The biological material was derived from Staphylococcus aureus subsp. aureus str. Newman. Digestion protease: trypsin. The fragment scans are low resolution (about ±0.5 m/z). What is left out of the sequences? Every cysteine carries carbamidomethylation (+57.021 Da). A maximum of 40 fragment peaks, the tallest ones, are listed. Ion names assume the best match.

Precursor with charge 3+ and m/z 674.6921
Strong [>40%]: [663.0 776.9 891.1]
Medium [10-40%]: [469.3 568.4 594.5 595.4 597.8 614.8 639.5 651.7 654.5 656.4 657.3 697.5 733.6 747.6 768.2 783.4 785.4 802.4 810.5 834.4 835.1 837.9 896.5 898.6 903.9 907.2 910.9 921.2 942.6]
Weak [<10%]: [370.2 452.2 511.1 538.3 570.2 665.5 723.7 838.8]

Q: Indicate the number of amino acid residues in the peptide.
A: A total of 17 residues.

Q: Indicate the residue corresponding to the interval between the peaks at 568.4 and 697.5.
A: A difference of 129.1 is observed; it matches glutamate (E), residue mass 129.0.

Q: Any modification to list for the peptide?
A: Yes, the following: a heavy SILAC label on R17.

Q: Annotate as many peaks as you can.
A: 370.2 [y3], 469.3 [y4], 538.3 [y9(2+)], 568.4 [y5], 594.5 [y15(3+)], 595.4 [y10(2+)], 597.8 [b10-H2O(2+)], 654.5 [b11-H2O(2+)], 697.5 [y6], 733.6 [y12(2+)], 776.9 [y13(2+)], 810.5 [y7], 834.4 [y14(2+)], 891.1 [y15(2+)]

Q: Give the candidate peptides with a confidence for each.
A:
- QIIDSYLNHQIEVVANR[+10.0083]	99%

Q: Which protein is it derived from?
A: DNA topoisomerase 4 subunit A (parC, P0C1U9), residues 345 to 361 (not unique: other genes encoding it, 2).

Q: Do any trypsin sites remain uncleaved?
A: No, none.

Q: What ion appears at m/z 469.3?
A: m/z: 469.3 | Ion: y4 | Description: the last 4 residues (VANR), charge 1+